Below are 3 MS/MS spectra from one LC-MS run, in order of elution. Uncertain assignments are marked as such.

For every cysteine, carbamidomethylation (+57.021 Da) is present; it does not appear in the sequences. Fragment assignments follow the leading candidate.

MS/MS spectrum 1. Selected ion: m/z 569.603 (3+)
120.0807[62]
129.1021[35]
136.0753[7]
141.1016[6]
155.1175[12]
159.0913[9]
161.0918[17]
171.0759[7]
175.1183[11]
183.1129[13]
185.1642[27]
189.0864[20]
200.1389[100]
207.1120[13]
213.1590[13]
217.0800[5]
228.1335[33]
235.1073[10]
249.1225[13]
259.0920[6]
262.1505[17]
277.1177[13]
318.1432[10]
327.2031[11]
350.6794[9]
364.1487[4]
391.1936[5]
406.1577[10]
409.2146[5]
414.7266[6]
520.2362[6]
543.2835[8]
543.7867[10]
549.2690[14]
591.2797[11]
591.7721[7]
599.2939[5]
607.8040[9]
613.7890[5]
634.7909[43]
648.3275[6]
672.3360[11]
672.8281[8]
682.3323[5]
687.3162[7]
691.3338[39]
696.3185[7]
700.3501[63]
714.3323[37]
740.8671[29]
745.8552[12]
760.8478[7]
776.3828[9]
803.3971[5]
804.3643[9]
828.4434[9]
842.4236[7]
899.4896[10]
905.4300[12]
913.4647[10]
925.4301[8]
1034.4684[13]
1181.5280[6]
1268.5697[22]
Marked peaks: 175.1183 (y1+ +R), 262.1505 (y2+ +S), 409.2146 (y3+ +F), 700.3501 (y6+ +PGH), 350.6794 (y6++), 828.4434 (y7+ +K), 414.7266 (y7++), 899.4896 (y8+ +A), 543.2835 (y9++ +W), 607.8040 (y10++ +E), 745.8552 (y12++ +FE), 217.0800 (b2+ +TS(fo)), 364.1487 (b3+ +F), 682.3323 (y6-H2O+), 599.2939 (y10-NH3++), 189.0864 (a2+), 406.1577 (internal FEE), 120.0807 (Imm-F), 159.0913 (Imm-W), 543.7867 (y9++ 13C)
Sequences that fit: {"TS(fo)FEEWAKPGHFSR": "about even, 50%", "(fo)-TSFEEWAKPGHFSR": "less likely, 20%", "T(fo)SFEEWAKPGHFSR": "less likely, 15%"}

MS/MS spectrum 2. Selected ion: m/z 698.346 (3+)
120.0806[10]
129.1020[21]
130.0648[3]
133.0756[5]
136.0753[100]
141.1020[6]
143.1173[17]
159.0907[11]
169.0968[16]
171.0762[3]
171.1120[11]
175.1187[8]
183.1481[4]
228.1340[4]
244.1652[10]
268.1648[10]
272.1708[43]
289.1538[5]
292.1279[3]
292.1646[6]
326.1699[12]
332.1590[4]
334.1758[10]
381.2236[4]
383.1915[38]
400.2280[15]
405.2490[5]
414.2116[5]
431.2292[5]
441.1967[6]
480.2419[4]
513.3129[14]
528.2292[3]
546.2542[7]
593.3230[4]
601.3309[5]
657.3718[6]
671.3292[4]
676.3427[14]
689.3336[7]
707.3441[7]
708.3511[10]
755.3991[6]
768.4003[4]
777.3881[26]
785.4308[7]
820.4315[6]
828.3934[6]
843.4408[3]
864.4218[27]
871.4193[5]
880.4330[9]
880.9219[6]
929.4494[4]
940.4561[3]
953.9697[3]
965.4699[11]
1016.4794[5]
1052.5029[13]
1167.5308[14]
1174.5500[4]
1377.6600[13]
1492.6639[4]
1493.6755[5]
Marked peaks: 175.1187 (y1+ +R), 272.1708 (y2+ +P), 400.2280 (y3+ +Q), 513.3129 (y4+ +L), 676.3427 (y5+ +M(diox)), 777.3881 (y6+ +T), 864.4218 (y7+ +S), 965.4699 (y8+ +T), 1052.5029 (y9+ +S), 1167.5308 (y10+ +D), 1377.6600 (y12+ +PL), 689.3336 (y12++), 880.4330 (y16++), 171.1120 (b2+ +GI), 334.1758 (b3+ +Y), 431.2292 (b4+ +P), 601.3309 (b6+ +AV), 871.4193 (y16-H2O++), 143.1173 (a2+), 141.1020 (internal PA-CO), 169.0968 (internal PA), 268.1648 (internal PAV), 326.1699 (internal DPL), 332.1590 (internal YPA), 383.1915 (internal PAVD), 441.1967 (internal DPLD), 480.2419 (internal PAVDP), 136.0753 (Imm-Y)
Sequences that fit: {"GIYPAVDPLDSTSTM(diox)LQPR": "highly likely, 90%"}

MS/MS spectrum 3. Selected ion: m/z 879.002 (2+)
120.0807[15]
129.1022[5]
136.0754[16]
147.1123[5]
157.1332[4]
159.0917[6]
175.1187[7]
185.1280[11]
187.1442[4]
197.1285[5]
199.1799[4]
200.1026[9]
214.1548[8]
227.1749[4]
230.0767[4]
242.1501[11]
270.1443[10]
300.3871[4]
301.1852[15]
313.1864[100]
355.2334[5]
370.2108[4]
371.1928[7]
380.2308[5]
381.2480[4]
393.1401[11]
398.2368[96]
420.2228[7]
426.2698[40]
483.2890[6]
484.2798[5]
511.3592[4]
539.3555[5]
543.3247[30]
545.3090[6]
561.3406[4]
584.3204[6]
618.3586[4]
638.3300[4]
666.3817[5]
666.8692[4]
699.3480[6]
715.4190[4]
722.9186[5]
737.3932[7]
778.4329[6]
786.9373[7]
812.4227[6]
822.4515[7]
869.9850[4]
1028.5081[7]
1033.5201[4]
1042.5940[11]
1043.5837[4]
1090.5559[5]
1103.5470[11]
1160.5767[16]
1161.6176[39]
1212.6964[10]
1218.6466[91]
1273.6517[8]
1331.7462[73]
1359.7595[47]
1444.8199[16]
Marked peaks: 147.1123 (y1+ +K), 301.1852 (y3+ +PG), 398.2368 (y4+ +P), 545.3090 (y5+ +F), 715.4190 (y7+ +VA), 1161.6176 (y11+), 1218.6466 (y12+ +G), 1331.7462 (y13+ +I), 666.3817 (y13++), 1444.8199 (y14+ +I), 722.9186 (y14++), 786.9373 (y15++ +Q), 822.4515 (y16++ +A), 185.1280 (b2+ +IA), 313.1864 (b3+ +Q), 426.2698 (b4+ +I), 539.3555 (b5+ +I), 1042.5940 (b10+), 1212.6964 (b12+ +VA), 1359.7595 (b13+ +F), 129.1022 (y1-H2O+), 380.2308 (y4-H2O+), 778.4329 (y15-NH3++), 157.1332 (a2+), 511.3592 (a5+), 869.9850 (prec-H2O++), 197.1285 (internal PV), 199.1799 (internal II-CO), 200.1026 (internal AQ), 214.1548 (internal QI-CO), 227.1749 (internal II), 242.1501 (internal QI), 355.2334 (internal QII), 381.2480 (internal IIGP), 120.0807 (Imm-F)
Sequences that fit: {"IAQIIGPVLDVAFPPGK, carrying a sodium ion in place of a proton (+21.982 Da) at an undetermined site": "highly likely, 90%"}

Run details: The sample was prepared from Arabidopsis thaliana. Recorded for this sample: strain: Col-0; genotype: wild type; material: thylakoid stroma lamellae fraction. Proteolysis was carried out with trypsin. Fragment spectra were generated by HCD and measured on Q Exactive.